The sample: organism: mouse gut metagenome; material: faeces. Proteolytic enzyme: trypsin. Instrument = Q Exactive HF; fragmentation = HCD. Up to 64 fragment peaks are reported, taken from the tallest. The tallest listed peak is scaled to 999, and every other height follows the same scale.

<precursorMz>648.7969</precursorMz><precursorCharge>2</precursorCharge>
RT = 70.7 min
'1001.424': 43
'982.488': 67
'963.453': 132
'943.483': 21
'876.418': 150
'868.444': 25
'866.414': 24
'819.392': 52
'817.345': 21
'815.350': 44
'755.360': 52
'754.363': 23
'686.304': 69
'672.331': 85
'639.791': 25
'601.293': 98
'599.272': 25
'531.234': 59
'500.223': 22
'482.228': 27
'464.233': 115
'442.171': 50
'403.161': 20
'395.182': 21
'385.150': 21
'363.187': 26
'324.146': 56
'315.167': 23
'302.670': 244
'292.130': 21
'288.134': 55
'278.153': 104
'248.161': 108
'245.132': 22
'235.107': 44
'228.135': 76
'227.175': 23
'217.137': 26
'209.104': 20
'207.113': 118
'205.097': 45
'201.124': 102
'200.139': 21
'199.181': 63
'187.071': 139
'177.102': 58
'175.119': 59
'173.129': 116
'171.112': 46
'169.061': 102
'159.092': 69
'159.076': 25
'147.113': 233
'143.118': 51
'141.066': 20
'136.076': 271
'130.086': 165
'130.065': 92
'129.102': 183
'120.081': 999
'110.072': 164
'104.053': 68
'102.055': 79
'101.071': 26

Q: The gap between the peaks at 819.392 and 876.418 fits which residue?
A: The match is glycine (G): gap 57.026, residue mass 57.021.

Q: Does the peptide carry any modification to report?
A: Negative.

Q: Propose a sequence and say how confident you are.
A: EGFSGFAHWMK (0.99)

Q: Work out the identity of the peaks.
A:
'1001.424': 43 [b9-H2O]
'982.488': 67 [none]
'963.453': 132 [y8]
'943.483': 21 [none]
'876.418': 150 [y7]
'868.444': 25 [none]
'866.414': 24 [none]
'819.392': 52 [y6]
'817.345': 21 [none]
'815.350': 44 [b8-H2O]
'755.360': 52 [none]
'754.363': 23 [none]
'686.304': 69 [none]
'672.331': 85 [y5]
'639.791': 25 [p-H2O^2+]
'601.293': 98 [y4]
'599.272': 25 [none]
'531.234': 59 [none]
'500.223': 22 [none]
'482.228': 27 [y8^2+]
'464.233': 115 [y3]
'442.171': 50 [none]
'403.161': 20 [b4-H2O]
'395.182': 21 [int. AHW]
'385.150': 21 [none]
'363.187': 26 [none]
'324.146': 56 [int. HW]
'315.167': 23 [none]
'302.670': 244 [none]
'292.130': 21 [int. GFS]
'288.134': 55 [none]
'278.153': 104 [y2]
'248.161': 108 [none]
'245.132': 22 [none]
'235.107': 44 [int. FS]
'228.135': 76 [none]
'227.175': 23 [none]
'217.137': 26 [none]
'209.104': 20 [int. AH]
'207.113': 118 [int. FS-CO]
'205.097': 45 [int. GF]
'201.124': 102 [none]
'200.139': 21 [none]
'199.181': 63 [none]
'187.071': 139 [b2]
'177.102': 58 [int. GF-CO]
'175.119': 59 [none]
'173.129': 116 [none]
'171.112': 46 [none]
'169.061': 102 [b2-H2O]
'159.092': 69 [immonium W]
'159.076': 25 [a2]
'147.113': 233 [y1]
'143.118': 51 [none]
'141.066': 20 [none]
'136.076': 271 [none]
'130.086': 165 [y1-NH3]
'130.065': 92 [none]
'129.102': 183 [y1-H2O]
'120.081': 999 [immonium F]
'110.072': 164 [immonium H]
'104.053': 68 [immonium M]
'102.055': 79 [a1]
'101.071': 26 [none]

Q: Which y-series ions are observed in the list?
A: y1, y2, y3, y4, y5, y6, y7 and y8.

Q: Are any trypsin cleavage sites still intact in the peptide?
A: No missed sites.

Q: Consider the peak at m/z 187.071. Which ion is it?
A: The annotation at m/z 187.071 is b2, which stands for the first 2 residues (EG), charge 1+.